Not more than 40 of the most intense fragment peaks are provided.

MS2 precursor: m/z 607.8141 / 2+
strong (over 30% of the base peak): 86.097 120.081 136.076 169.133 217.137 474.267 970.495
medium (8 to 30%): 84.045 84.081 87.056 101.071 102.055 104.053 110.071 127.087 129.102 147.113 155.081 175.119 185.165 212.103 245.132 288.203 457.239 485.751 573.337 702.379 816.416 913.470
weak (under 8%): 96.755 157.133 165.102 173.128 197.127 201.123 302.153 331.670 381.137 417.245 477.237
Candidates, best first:
1. LMGPNEVGELR (99%)
Mods: none
Chemical formula: C51H87N15O17S
Theoretical neutral mass: 1213.6125 Da
Explained intensity: 64%
Bond coverage: 9 of 10
Source protein: 4-coumarate--CoA ligase (TRIADDRAFT_37979, B3S1W0)
Observed mass: 1213.614 Da
Assignments:
- 175.12: y1
- 288.20: y2
- 417.25: y3
- 474.27: y4
- 573.34: y5
- 702.38: y6
- 816.42: y7
- 913.47: y8
- 457.24: y8^2
- 970.50: y9
- 485.75: y9^2
- 245.13: b2
- 302.15: b3
- 477.24: y9-17^2
- 217.14: a2
- 127.09: int(GP-28)
- 155.08: int(GP)
- 212.10: int(PN)
- 84.05: Imm-E-18
- 86.10: Imm-L/I
- 87.06: Imm-N
- 102.06: Imm-E
- 104.05: Imm-M

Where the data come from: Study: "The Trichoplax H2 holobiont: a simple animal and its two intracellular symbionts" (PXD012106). Source organism: Trichoplax sp. H2. Recorded for this sample: material: whole animals. The proteins had been digested by trypsin. Acquisition: HCD on Q Exactive.